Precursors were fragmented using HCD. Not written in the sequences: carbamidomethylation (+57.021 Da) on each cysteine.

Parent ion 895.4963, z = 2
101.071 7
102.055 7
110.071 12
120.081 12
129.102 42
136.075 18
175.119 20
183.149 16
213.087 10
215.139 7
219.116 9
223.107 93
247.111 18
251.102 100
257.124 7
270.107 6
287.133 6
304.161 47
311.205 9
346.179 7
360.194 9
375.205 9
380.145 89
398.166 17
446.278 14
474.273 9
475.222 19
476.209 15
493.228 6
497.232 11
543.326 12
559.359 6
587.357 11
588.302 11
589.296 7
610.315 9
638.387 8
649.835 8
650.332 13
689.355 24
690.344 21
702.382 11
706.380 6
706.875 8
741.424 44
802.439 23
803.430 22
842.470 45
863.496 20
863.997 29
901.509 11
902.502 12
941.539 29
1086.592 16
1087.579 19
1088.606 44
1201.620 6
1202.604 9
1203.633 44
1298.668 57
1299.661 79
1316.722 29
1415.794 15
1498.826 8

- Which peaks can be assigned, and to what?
  120.081,imm. F
175.119,y1
311.205,b3-CH4SO
346.179,int(VM[+15.9949]V)
360.194,int(M[+15.9949]VL)
375.205,b3
446.278,a4
474.273,b4
475.222,int(M[+15.9949]VLD)
543.326,y5
559.359,a5
587.357,b5
638.387,b6-CH4SO
702.382,b6
741.424,y7
842.470,y8
863.496,precursor-CH4SO++
863.997,precursor-CH4SO++ iso1
941.539,y9
1088.606,y10
1203.633,y11
1316.722,y12
1415.794,y13
1498.826,y14-CH4SO

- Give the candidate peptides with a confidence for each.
  1. KVM[+15.9949]VLDFVTPTPLGTR, probability 0.99